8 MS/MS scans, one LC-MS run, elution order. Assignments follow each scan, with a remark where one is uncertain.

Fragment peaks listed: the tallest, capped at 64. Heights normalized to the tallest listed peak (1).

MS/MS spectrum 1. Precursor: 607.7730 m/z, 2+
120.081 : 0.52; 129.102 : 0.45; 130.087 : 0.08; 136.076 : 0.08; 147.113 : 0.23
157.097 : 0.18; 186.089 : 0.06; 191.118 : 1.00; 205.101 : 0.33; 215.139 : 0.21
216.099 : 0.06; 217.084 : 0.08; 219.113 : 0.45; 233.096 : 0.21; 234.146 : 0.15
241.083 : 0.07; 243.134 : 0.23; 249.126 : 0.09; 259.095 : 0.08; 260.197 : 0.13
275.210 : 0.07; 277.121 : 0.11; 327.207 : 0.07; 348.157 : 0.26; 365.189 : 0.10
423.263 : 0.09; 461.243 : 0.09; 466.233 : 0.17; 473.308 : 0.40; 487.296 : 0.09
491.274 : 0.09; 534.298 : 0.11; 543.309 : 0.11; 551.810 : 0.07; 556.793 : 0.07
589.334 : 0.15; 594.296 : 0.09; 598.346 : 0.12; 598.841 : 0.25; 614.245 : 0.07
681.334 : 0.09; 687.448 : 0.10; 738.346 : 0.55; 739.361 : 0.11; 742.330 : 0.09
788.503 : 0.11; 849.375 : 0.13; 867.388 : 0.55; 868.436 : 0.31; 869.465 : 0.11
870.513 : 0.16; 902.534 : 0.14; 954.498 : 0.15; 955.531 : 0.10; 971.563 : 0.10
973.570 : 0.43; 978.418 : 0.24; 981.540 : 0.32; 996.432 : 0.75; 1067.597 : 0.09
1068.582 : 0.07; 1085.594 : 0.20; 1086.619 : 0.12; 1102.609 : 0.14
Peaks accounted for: y1 (147.113) | y2 (234.146) | y3 (365.189) | y4 (466.233) | y5 (594.296) | y6 (681.334) | y7 (738.346) | y8 (867.388) | y9 (996.432) | b2 (219.113) | b3 (348.157) | y1-H2O (129.102) | y1-NH3 (130.087) | y8-H2O (849.375) | y9-H2O (978.418) | a2 (191.118) | int(TM-CO) (205.101) | int(SQ) (216.099) | int(TM) (233.096) | int(EE-H2O) (241.083) | int(FE-CO) (249.126) | int(EE) (259.095) | int(FE) (277.121) | immonium F (120.081)
Interpretation: AFEEGSQTMSK, probability 99%
Elemental formula: C50H79N13O20S
Calculated monoisotopic mass: 1213.5285 Da
From protein: Putative regulatory protein (Celly_1071, F0REU5)
Neutral mass: 1213.531 Da

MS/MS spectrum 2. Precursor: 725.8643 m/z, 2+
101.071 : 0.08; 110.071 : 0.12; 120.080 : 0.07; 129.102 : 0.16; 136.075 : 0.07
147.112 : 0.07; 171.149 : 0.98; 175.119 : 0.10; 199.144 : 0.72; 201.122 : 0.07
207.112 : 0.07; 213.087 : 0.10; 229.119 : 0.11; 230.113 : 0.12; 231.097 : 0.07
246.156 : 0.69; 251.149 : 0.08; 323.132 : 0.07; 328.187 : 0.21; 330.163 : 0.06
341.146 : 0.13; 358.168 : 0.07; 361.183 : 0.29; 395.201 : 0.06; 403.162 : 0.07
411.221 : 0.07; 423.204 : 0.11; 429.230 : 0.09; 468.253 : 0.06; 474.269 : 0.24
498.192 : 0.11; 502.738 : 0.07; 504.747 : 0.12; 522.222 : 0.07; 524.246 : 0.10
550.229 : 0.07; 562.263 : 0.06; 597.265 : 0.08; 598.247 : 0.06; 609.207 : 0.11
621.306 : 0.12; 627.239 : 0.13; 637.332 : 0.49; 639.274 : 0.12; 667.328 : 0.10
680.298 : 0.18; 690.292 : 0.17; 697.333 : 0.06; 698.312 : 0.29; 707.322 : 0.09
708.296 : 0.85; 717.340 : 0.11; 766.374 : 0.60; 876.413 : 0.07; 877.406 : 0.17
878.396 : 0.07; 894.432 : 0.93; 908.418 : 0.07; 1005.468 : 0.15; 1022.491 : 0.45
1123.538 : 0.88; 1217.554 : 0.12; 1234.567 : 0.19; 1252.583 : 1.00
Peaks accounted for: y1 (175.119) | y2 (246.156) | y3 (361.183) | y4 (474.269) | y5 (637.332) | y6 (766.374) | y7 (894.432) | y8 (1022.491) | y9 (1123.538) | y10 (1252.583) | b2 (199.144) | b3 (328.187) | b4 (429.230) | y7-H2O (876.413) | y7-NH3 (877.406) | y8-NH3 (1005.468) | y8-H2O^2+ (502.738) | y10-H2O (1234.567) | b4-H2O (411.221) | a2 (171.149) | int(VE-CO) (201.122) | int(ET-H2O) (213.087) | int(VE) (229.119) | int(TQ) (230.113) | int(ET) (231.097) | int(VET) (330.163) | immonium Q (101.071) | immonium Y (136.075)
Interpretation: VVETQQEYLDAR, probability 99%
Elemental formula: C62H99N17O23
Calculated monoisotopic mass: 1449.7100 Da
From protein: TonB-dependent receptor plug (Celly_0703, F0RBS1)
Neutral mass: 1449.714 Da

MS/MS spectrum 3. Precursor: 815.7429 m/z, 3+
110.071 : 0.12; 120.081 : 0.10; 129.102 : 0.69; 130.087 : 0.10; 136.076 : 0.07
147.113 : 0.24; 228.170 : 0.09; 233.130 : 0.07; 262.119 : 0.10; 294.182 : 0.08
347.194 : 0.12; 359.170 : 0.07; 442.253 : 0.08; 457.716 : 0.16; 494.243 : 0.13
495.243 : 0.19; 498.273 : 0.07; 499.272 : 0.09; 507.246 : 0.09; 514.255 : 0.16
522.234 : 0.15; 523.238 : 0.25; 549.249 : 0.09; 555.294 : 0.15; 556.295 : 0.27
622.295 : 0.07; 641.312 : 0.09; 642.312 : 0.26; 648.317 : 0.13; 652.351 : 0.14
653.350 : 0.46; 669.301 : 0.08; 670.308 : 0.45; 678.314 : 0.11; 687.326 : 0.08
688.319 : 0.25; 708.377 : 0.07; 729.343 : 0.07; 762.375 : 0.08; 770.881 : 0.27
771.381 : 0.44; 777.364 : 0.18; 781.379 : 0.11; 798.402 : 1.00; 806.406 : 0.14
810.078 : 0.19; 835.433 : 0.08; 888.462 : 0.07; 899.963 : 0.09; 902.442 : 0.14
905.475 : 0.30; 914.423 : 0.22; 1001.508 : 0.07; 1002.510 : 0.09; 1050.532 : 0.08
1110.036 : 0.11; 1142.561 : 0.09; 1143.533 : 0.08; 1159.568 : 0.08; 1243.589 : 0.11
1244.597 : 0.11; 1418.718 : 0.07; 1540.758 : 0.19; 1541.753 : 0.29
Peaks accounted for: y7 (902.442) | y8 (1001.508) | y15-H2O^2+ (806.406) | parent-NH3^3+ (810.078) | immonium H (110.071) | immonium F (120.081) | immonium Y (136.076)
Interpretation: TVSVHYEGSLVSGQVFDSSYKR, probability 60%; or SALRNSSALQGAMPVGQFAGSHMK, probability 10%
The evidence is split between these peptides.
Neutral mass: 2444.207 Da

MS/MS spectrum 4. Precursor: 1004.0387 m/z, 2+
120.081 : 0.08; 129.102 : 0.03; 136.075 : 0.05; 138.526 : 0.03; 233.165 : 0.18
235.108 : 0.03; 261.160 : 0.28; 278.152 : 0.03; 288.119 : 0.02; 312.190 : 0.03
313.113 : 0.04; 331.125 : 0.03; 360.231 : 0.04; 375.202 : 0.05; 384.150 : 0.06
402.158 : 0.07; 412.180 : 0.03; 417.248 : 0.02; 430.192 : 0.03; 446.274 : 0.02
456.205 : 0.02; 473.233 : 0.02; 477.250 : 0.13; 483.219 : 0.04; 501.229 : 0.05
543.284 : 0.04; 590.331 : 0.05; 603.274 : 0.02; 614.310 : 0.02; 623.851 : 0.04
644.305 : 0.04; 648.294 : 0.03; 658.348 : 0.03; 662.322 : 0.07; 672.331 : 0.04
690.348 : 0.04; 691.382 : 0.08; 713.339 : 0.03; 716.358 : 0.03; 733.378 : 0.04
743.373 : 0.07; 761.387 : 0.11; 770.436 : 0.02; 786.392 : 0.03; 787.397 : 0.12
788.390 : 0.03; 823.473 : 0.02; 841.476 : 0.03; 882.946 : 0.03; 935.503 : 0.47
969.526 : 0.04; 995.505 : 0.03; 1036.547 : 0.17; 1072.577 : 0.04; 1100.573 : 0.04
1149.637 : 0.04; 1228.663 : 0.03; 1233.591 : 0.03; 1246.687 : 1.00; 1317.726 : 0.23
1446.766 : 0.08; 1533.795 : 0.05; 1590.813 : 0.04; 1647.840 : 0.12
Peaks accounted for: y2 (278.152) | y4 (477.250) | y5 (590.331) | y6 (691.382) | y8 (935.503) | y9 (1036.547) | y10 (1149.637) | y11 (1246.687) | y11^2+ (623.851) | y12 (1317.726) | y13 (1446.766) | y14 (1533.795) | y15 (1590.813) | y16 (1647.840) | b2 (261.160) | b3 (360.231) | b4 (417.248) | b7 (690.348) | b8 (761.387) | b11 (1072.577) | y1-H2O (129.102) | y11-H2O (1228.663) | y15-NH3^2+ (787.397) | b6-H2O (543.284) | b7-H2O (672.331) | b8-H2O (743.373) | a2 (233.165) | parent-NH3^2+ (995.505) | int(SEA) (288.119) | int(PLT) (312.190) | int(GGSE) (331.125) | immonium F (120.081)
Interpretation: FLVGGSEAPLTPFTIAQMK, probability 99%
Elemental formula: C93H147N21O26S
Calculated monoisotopic mass: 2006.0547 Da
From protein: Beta-ketoacyl-acyl-carrier-protein synthase I (Celly_1035, F0REQ9)
Neutral mass: 2006.063 Da

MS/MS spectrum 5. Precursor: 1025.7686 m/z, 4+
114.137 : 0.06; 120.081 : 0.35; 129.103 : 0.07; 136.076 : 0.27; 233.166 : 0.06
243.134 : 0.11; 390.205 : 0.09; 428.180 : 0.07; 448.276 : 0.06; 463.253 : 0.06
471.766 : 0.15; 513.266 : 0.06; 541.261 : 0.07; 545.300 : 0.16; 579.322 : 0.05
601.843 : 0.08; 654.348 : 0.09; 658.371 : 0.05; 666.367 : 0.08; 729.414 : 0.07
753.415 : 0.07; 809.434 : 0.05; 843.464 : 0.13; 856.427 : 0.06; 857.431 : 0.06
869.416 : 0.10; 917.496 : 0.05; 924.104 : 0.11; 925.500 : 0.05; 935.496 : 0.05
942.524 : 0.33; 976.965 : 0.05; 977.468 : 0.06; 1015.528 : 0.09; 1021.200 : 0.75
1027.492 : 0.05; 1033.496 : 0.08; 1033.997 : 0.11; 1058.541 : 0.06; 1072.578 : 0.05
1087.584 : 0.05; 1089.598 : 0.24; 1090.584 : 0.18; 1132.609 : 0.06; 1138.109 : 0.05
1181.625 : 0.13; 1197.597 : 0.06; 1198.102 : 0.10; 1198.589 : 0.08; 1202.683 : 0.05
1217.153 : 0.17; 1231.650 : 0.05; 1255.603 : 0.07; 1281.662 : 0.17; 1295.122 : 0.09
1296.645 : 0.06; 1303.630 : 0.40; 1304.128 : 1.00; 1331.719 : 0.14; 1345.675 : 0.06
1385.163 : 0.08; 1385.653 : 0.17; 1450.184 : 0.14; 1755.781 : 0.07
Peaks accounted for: y4 (448.276) | y5 (579.322) | y7 (856.427) | y19^2+ (976.965) | y20^2+ (1033.496) | y23^2+ (1197.597) | y25^2+ (1303.630) | y25^3+ (869.416) | y26^2+ (1385.163) | b5 (545.300) | b6 (658.371) | b7 (729.414) | b8 (843.464) | b9 (942.524) | b9^2+ (471.766) | b10 (1089.598) | b11 (1202.683) | b11^2+ (601.843) | b12 (1331.719) | b12^2+ (666.367) | y1-H2O (129.103) | y25-NH3^2+ (1295.122) | b9-NH3 (925.500) | b9-NH3^2+ (463.253) | b10-NH3 (1072.578) | int(IE) (243.134) | int(FIE) (390.205) | int(PDTN) (428.180) | int(PDTNI) (541.261) | int(PDTNIL) (654.348) | immonium F (120.081) | immonium Y (136.076) | y7 M+1 (857.431) | y19^2+ M+1 (977.468) | y20^2+ M+1 (1033.997) | y23^2+ M+1 (1198.102) | y25^2+ M+1 (1304.128) | y26^2+ M+1 (1385.653)
Interpretation: TSLDKLANVFIEYPDTNILVVGHTDSSGAADYNMTLSK, probability 90%
Elemental formula: C180H283N45O62S
Calculated monoisotopic mass: 4099.0096 Da
From protein: OmpA/MotB domain protein (Celly_1728, F0RBD0)
Neutral mass: 4099.045 Da

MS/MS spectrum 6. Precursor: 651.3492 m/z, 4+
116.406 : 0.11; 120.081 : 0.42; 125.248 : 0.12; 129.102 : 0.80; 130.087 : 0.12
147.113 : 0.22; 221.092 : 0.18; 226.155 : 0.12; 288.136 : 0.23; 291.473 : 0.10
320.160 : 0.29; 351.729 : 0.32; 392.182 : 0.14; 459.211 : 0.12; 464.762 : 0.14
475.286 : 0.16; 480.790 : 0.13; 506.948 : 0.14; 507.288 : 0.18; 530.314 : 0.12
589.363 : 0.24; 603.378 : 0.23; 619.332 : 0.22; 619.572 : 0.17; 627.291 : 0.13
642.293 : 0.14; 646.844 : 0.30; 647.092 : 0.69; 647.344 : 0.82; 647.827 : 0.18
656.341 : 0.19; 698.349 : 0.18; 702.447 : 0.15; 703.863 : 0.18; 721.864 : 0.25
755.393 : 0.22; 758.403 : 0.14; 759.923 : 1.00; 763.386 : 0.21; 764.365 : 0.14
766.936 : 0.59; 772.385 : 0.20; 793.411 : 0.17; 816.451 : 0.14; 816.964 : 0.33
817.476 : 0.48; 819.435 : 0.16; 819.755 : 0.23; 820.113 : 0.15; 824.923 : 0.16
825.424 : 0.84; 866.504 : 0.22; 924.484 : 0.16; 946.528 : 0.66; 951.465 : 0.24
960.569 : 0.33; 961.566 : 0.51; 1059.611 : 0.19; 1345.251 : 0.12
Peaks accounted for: y1 (147.113) | y4 (475.286) | y5 (603.378) | y6 (702.447) | y6^2+ (351.729) | y7 (817.476) | y8 (946.528) | y9 (1059.611) | y9^2+ (530.314) | y12^2+ (703.863) | y14^2+ (824.923) | y16^2+ (924.484) | y22^3+ (825.424) | b2 (226.155) | b7 (755.393) | b12^2+ (656.341) | b13^2+ (721.864) | b14^2+ (772.385) | b22^3+ (819.435) | y1-H2O (129.102) | y1-NH3 (130.087) | y8-H2O^2+ (464.762) | b12-H2O^2+ (647.344) | b12-NH3^2+ (647.827) | b14-H2O^2+ (763.386) | parent-H2O^4+ (646.844) | parent-NH3^4+ (647.092) | int(TIED) (459.211)
Interpretation: KPSAEEIAKELDMTIEDVKQSLK, probability 99%
Elemental formula: C112H192N28O40S
Calculated monoisotopic mass: 2601.3571 Da
From protein: RNA polymerase, sigma 70 subunit, RpoD subfamily (Celly_0659, F0RB92)
Neutral mass: 2601.368 Da

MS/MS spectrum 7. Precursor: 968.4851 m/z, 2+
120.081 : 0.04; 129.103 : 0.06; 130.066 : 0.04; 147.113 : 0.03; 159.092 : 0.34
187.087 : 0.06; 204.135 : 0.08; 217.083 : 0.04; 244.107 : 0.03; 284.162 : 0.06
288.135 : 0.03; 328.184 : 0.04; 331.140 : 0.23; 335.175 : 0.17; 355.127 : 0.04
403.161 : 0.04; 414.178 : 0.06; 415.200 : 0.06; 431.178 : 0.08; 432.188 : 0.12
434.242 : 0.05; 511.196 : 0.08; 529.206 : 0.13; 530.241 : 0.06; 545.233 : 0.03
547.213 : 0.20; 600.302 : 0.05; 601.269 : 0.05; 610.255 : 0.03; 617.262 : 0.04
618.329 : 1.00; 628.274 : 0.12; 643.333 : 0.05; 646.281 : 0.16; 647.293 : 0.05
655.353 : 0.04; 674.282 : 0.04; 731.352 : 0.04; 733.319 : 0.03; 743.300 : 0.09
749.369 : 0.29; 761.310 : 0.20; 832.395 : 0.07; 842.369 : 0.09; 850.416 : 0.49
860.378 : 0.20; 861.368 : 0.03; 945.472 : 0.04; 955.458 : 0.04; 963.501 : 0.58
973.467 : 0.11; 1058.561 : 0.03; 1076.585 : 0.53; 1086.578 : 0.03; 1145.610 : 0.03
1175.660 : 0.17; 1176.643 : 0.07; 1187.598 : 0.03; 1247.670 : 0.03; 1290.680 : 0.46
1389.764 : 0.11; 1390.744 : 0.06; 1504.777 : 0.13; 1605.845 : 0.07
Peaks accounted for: y1 (147.113) | y2 (204.135) | y3 (335.175) | y4 (434.242) | y6 (618.329) | y7 (749.369) | y8 (850.416) | y9 (963.501) | y10 (1076.585) | y11 (1175.660) | y12 (1290.680) | y13 (1389.764) | y14 (1504.777) | b3 (331.140) | b4 (432.188) | b5 (547.213) | b6 (646.281) | b7 (761.310) | b8 (860.378) | b9 (973.467) | b11 (1187.598) | y1-H2O (129.103) | y7-H2O (731.352) | b4-H2O (414.178) | b5-H2O (529.206) | b6-H2O (628.274) | b7-H2O (743.300) | b8-H2O (842.369) | b9-H2O (955.458) | a7 (733.319) | a9 (945.472) | int(TD) (217.083) | int(GW) (244.107) | int(PSV) (284.162) | int(WT) (288.135) | int(WTD) (403.161) | int(MPSV) (415.200) | int(TDVD) (431.178) | immonium W (159.092)
Interpretation: SGWTDVDVIITMPSVMGK, probability 99%
Elemental formula: C85H138N20O27S2
Calculated monoisotopic mass: 1934.9482 Da
From protein: Large ribosomal subunit protein uL1 (rplA, F0RA33)
Neutral mass: 1934.956 Da

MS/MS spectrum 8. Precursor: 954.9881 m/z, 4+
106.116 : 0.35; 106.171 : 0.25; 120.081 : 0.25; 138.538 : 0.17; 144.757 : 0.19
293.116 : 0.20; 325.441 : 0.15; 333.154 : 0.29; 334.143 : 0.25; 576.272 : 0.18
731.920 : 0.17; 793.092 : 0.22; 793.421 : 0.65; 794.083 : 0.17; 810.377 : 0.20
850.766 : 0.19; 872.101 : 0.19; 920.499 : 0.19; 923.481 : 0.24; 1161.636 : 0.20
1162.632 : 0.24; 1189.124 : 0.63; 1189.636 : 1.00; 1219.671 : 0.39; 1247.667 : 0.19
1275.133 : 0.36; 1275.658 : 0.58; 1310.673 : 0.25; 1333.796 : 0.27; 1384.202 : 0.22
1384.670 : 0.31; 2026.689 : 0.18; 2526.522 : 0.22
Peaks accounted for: y10 (1161.636) | y21^2+ (1189.124) | y21^3+ (793.092) | y23^2+ (1275.133) | y24^2+ (1310.673) | y25^2+ (1384.202) | b3 (333.154) | immonium F (120.081) | y10 M+1 (1162.632) | y21^2+ M+1 (1189.636)
Interpretation: GFQLAQYEIFAGDPGYVTEDVKNILAVTKEDVMR, probability 60%
Neutral mass: 3815.923 Da

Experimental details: Species listed for the study: Cellulophaga lytica and Pseudosulfitobacter pseudonitzschiae. Experimental condition: material: cells from agar colonies; medium: RMAR agar (1.2% agar). Peptides were produced with trypsin as the protease. The spectra come from Orbitrap Exploris 480, and fragmentation was by HCD.